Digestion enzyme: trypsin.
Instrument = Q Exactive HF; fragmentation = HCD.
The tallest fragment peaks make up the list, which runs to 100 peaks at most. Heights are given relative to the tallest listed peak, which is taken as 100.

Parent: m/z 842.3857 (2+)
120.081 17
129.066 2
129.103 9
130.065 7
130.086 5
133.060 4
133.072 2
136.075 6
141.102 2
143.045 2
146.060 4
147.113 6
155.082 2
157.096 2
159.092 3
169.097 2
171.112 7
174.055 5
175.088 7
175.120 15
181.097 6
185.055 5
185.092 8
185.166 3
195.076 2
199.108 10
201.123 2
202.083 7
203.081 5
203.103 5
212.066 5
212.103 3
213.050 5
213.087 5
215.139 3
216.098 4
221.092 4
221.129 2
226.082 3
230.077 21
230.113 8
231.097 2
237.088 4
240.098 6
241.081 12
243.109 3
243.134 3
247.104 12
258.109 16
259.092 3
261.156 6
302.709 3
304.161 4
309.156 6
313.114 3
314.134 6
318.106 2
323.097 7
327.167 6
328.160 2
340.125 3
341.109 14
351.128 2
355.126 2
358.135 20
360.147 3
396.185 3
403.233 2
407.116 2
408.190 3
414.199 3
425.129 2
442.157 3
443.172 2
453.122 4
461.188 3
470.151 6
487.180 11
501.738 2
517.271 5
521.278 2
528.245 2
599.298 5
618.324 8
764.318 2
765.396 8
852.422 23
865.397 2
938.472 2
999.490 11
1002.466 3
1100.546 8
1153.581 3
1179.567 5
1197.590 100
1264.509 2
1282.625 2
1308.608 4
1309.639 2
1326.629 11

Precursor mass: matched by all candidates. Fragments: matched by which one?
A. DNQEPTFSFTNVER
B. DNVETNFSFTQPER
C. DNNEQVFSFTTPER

A, that is, DNQEPTFSFTNVER. How many b and y ions match? 15 for A, 3 for B and 3 for C.

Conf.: 0.99
Annotated peaks: 1197.59 y_10; 852.42 y_7; 230.08 b_2; 358.14 b_3; 120.08 imm. F; 258.11 internal-QE; 175.12 y_1; 341.11 b_3-NH3; 487.18 b_4; 1326.63 y_11; 999.49 y_8; 199.11 internal-PT; 618.32 y_5; 765.40 y_6; 230.11 internal-QE-CO; 1100.55 y_9; 171.11 internal-PT-CO; 202.08 a_2; 181.10 internal-PT-H2O; 470.15 b_4-NH3; 240.10 internal-QE-H2O; 599.30 y_10 2+; 1179.57 y_10-H2O; 213.05 b_2-NH3; 517.27 y_4; 212.07 b_2-H2O; 1308.61 y_11-H2O; 216.10 internal-TN; 304.16 y_2; 340.13 b_3-H2O; 243.11 internal-NQ; 1264.51 b_11-NH3; 403.23 y_3